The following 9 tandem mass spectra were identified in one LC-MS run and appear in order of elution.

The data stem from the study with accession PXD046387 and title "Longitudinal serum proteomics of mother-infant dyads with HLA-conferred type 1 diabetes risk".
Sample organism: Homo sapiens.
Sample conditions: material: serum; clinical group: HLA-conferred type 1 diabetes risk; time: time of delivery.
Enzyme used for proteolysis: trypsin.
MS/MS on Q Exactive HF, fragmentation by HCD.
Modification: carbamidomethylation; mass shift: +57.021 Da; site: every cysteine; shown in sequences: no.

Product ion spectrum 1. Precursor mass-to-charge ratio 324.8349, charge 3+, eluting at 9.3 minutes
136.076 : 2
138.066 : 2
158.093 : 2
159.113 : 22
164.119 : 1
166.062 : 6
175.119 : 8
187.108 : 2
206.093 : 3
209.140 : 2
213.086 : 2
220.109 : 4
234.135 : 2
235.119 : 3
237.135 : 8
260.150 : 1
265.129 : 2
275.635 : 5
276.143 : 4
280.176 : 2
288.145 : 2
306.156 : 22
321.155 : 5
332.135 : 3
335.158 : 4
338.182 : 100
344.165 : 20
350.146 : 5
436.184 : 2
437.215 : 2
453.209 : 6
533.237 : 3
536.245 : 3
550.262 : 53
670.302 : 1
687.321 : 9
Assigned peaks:
* 338.182 = y2+
* 550.262 = y4+
* 159.113 = a2+
* 344.165 = y5++
* 687.321 = y5+
* 237.135 = internal-VH
* 175.119 = y1+
* 453.209 = y3+
* 275.635 = y4++
* 321.155 = y2-NH3+
* 350.146 = internal-HPD
* 335.158 = y5-H2O++
* 533.237 = y4-NH3+
* 235.119 = internal-HP
* 436.184 = y3-NH3+
* 437.215 = y7++
* 209.140 = internal-VH-CO
* 187.108 = b2+
* 213.086 = internal-PD
* 136.076 = immonium Y
* 158.093 = y1-NH3+
Potential peptides:
#1 VSVHPDYR, confident, 99%
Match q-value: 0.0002
Order not fixed by the main ion series: none

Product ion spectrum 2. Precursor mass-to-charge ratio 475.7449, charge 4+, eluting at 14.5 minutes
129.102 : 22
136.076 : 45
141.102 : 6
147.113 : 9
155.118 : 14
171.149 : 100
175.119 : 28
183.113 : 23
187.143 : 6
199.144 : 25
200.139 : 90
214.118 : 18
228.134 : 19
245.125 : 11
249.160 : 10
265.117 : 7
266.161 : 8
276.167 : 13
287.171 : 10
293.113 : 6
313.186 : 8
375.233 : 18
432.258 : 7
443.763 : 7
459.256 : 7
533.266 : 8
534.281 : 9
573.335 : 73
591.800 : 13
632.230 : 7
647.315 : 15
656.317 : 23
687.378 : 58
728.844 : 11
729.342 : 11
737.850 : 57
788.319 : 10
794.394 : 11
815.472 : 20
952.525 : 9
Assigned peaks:
* 171.149 = a2+
* 200.139 = internal-NL-CO
* 573.335 = y5+
* 687.378 = y6+
* 737.850 = y12++
* 136.076 = immonium Y
* 175.119 = y1+
* 199.144 = b2+
* 656.317 = y11++
* 815.472 = y7+
* 228.134 = internal-NL
* 214.118 = internal-VN
* 375.233 = y3+
* 647.315 = y11-H2O++
* 276.167 = y2+
* 591.800 = y10++
* 729.342 = y12-NH3++
* 794.394 = y13++
* 728.844 = y12-H2O++
* 287.171 = y5++
* 952.525 = y8+
* 534.281 = y9++
* 313.186 = b3+
* 266.161 = internal-HK
* 265.117 = internal-YE-CO
* 459.256 = y4-NH3+
* 293.113 = internal-YE
Potential peptides:
#1 VVNLYEDDHKNPTVTR, confident, 99%
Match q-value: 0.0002
Order not fixed by the main ion series: P12-T13

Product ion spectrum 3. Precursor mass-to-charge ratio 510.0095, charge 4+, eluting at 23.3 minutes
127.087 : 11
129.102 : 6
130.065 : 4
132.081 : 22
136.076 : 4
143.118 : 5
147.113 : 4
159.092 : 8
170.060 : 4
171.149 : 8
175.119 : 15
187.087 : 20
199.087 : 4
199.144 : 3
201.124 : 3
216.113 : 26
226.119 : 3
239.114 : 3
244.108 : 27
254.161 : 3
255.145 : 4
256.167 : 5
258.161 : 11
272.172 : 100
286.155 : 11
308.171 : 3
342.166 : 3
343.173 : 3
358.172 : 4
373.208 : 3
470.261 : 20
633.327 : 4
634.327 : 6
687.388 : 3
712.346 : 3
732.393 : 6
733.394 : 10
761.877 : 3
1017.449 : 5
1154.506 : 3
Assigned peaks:
* 272.172 = y2+
* 244.108 = b2+
* 216.113 = a2+
* 175.119 = y1+
* 159.092 = immonium W
* 171.149 = internal-VV-CO
* 256.167 = internal-VVG
* 255.145 = y2-NH3+
* 358.172 = internal-DNK
* 199.144 = internal-VV
* 201.124 = internal-IS
* 308.171 = internal-GIH
* 254.161 = y2-H2O+
* 343.173 = b3+
* 239.114 = internal-HT
Potential peptides:
#1 GWVVGIHTISDQDNKDPR, fairly confident, 90%
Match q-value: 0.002
Order not fixed by the main ion series: G1-W2, V4-D16
Probable co-eluting peptide: VWVYPPEK, 2+, precursor 509.27. Ions: y1+ 147.113, b2+ 286.155, y3+ 373.208, y4+ 470.261, y5+ 633.327, y6+ 732.393

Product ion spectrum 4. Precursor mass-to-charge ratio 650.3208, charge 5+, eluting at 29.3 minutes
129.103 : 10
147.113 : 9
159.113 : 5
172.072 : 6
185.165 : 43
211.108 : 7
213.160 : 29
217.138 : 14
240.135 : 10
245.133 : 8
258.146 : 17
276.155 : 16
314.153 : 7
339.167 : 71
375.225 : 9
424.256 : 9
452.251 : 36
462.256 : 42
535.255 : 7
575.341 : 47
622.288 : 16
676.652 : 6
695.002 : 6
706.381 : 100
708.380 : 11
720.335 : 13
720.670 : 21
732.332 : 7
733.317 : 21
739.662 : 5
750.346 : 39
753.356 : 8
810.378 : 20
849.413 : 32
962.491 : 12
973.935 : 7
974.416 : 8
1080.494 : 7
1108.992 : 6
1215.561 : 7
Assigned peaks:
* 706.381 = y6+
* 575.341 = y5+
* 185.165 = a2+
* 462.256 = y4+
* 213.160 = b2+
* 720.670 = b18+++ M+1
* 810.378 = b21+++
* 258.146 = y2-H2O+
* 276.155 = y2+
* 217.138 = internal-IM-CO
* 720.335 = b18+++
* 129.103 = y1-H2O+
* 375.225 = y3+
* 147.113 = y1+
* 245.133 = internal-IM
* 753.356 = b19+++
* 676.652 = b17+++
* 172.072 = internal-NG
Potential peptides:
#1 VLVDHFGYTKDDKHEQDMVNGIMLSVEK, fairly confident, 90%
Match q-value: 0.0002
Order not fixed by the main ion series: V1-L2, V3-D17, N20-G21

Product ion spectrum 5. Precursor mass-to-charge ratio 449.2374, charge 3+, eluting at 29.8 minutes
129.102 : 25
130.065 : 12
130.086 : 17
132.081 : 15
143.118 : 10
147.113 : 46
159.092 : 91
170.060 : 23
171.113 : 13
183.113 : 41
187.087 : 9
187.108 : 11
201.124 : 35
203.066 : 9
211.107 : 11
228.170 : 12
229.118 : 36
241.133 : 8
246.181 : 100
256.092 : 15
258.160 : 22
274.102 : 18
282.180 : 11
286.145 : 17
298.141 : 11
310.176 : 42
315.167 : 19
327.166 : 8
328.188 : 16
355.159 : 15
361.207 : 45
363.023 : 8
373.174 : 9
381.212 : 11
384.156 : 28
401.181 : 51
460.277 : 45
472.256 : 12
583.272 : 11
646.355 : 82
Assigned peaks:
* 246.181 = y2+
* 159.092 = immonium W
* 646.355 = y5+
* 401.181 = internal-WVD
* 147.113 = y1+
* 361.207 = y3+
* 460.277 = y4+
* 310.176 = b3-H2O+
* 229.118 = b2+
* 201.124 = a2+
* 129.102 = y1-H2O+
* 315.167 = y5-NH3++
* 274.102 = internal-ADS
* 130.086 = y1-NH3+
* 328.188 = b3+
* 256.092 = internal-ADS-H2O
* 171.113 = internal-VA
* 472.256 = internal-SVWV
* 228.170 = y2-H2O+
* 381.212 = b4-H2O+
* 583.272 = b6-H2O+
* 211.107 = b2-H2O+
* 187.108 = internal-SV
* 143.118 = internal-VA-CO
* 373.174 = internal-VADS
* 203.066 = internal-DS
Potential peptides:
#1 EVVADSVWVDVK, confident, 99%
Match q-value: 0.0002
Order not fixed by the main ion series: E1-V2, A4-V7

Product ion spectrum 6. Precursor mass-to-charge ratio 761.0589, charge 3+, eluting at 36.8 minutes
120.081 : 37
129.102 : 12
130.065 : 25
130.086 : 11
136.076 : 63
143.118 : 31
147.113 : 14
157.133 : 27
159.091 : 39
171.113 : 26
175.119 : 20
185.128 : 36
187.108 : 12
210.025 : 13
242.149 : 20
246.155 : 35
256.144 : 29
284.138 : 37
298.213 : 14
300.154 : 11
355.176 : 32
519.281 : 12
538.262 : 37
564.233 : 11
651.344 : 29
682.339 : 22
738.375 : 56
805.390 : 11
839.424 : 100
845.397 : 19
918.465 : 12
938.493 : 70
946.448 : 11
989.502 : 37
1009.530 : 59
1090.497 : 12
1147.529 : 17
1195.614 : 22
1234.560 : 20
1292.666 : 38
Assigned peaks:
* 839.424 = y7+
* 938.493 = y8+
* 136.076 = immonium Y
* 1009.530 = y9+
* 738.375 = y6+
* 159.091 = immonium W
* 1292.666 = y11+
* 120.081 = immonium F
* 538.262 = y4+
* 989.502 = b10+
* 284.138 = internal-PW
* 185.128 = b2+
* 246.155 = y2+
* 355.176 = internal-APW
* 143.118 = internal-AV-CO
* 256.144 = internal-PW-CO
* 651.344 = y5+
* 157.133 = a2+
* 171.113 = internal-AV
* 1195.614 = y10+
* 175.119 = y1+
* 242.149 = internal-LQ
* 298.213 = b3+
* 918.465 = b9+
Potential peptides:
#1 AILQSGSFNAPWAVTSLYEAR, confident, 99%
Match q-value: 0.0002
Order not fixed by the main ion series: A1-I2, Q4-N9, Y18-E19

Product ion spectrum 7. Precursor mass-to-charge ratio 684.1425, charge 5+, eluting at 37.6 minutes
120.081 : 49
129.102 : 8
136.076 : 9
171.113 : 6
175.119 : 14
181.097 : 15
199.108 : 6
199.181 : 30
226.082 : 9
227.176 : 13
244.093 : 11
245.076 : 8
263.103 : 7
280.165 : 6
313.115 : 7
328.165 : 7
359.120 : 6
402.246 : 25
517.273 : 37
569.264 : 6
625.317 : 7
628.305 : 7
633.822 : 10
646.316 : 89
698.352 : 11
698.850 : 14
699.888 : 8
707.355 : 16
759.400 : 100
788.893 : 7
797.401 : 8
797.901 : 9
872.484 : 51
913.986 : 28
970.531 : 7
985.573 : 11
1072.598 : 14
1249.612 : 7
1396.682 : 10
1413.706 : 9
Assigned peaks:
* 759.400 = y6+
* 646.316 = y5+
* 872.484 = y7+
* 120.081 = b2-H2O++
* 517.273 = y4+
* 199.181 = internal-LL-CO
* 402.246 = y3+
* 707.355 = b11++
* 181.097 = internal-PT-H2O
* 1072.598 = y9+
* 175.119 = y1+
* 698.850 = b11-NH3++
* 227.176 = internal-LL
* 985.573 = y8+
* 244.093 = internal-EN
* 698.352 = b11-H2O++
* 1396.682 = b11-NH3+
* 633.822 = b10++
* 1413.706 = b11+
* 797.901 = b13-NH3++
* 136.076 = immonium Y
* 226.082 = internal-EN-H2O
* 797.401 = b13-H2O++
* 245.076 = internal-DE
* 628.305 = y5-H2O+
* 1249.612 = b10-NH3+
* 263.103 = internal-FD
* 199.108 = internal-PT
* 359.120 = internal-DEN
* 171.113 = internal-PT-CO
Potential peptides:
#1 QKDVDKEFYLFPTVFDENESLLLEDNIR, fairly confident, 90%
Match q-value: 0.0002
Order not fixed by the main ion series: Q1-L10, P12-E19, N26-I27

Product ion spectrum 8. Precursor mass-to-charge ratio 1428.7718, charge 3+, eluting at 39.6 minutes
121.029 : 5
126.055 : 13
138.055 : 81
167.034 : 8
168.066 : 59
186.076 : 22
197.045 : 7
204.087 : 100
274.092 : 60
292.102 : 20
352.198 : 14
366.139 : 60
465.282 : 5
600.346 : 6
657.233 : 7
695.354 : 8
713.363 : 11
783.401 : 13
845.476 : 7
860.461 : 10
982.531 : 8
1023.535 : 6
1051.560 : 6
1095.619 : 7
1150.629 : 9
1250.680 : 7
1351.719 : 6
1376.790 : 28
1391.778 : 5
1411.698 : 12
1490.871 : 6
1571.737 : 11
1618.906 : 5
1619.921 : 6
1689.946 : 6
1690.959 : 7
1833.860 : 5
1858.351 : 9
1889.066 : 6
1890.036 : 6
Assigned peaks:
* 1376.790 = y12+
* 352.198 = b3+
* 713.363 = b6+
* 1150.629 = b10+
* 982.531 = y8+
* 695.354 = b6-H2O+
* 1690.959 = y15+ M+1
* 845.476 = y7+
* 1095.619 = y9+
* 1051.560 = b9+
* 1619.921 = y14+ M+1
* 1889.066 = y17+
* 1689.946 = y15+
* 1391.778 = b12+
* 465.282 = b4+
* 1618.906 = y14+
Potential peptides:
#1 TIHLTM(ox)PQLVLQGSYDLQDLLAQAELPAILHTELNLQK, fairly confident, 90%
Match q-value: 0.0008
Order not fixed by the main ion series: T1-H3, T5-M6, P7-L9, L11-Q12, G13-L21, A22-Q23, E25-L26, P27-I29, T32-K38

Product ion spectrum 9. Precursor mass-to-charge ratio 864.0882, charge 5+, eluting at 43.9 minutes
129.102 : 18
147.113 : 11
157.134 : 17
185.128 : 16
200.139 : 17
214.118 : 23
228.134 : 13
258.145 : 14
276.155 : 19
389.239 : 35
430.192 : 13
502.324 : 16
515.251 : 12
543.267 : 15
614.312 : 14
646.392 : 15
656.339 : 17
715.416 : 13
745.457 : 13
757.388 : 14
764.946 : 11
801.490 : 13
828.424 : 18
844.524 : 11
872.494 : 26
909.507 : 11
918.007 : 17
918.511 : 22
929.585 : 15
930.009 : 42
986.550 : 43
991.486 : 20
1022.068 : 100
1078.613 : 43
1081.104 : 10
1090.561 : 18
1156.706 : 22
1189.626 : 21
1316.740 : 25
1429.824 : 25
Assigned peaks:
* 1022.068 = y18++
* 1078.613 = y19++
* 986.550 = y17++
* 930.009 = y16++
* 389.239 = y3+
* 872.494 = y15++
* 1429.824 = y12+
* 1316.740 = y11+
* 214.118 = internal-VN
* 918.511 = b17++ M+1
* 1156.706 = y10+
* 1189.626 = b11+
* 991.486 = b9+
* 276.155 = y2+
* 1090.561 = b10+
* 828.424 = b8+
* 129.102 = y1-H2O+
* 157.134 = internal-LA-CO
* 656.339 = b6+
* 918.007 = b17++
* 502.324 = y4+
* 185.128 = internal-LA
* 929.585 = y7+
* 757.388 = b7+
* 258.145 = y2-H2O+
* 715.416 = y12++
* 801.490 = y6+
* 228.134 = a3+
* 430.192 = internal-DSQV
* 147.113 = y1+
* 764.946 = y13++
* 1081.104 = b20++
Potential peptides:
#1 APSTWLTAYVVKVFSLAVNLIAIDSQVLCGAVKWLILEK, confident, 99%
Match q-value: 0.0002
Order not fixed by the main ion series: A1-L6, K12-A17, V18-L20, S25-Q26, G30-V32, W34-L35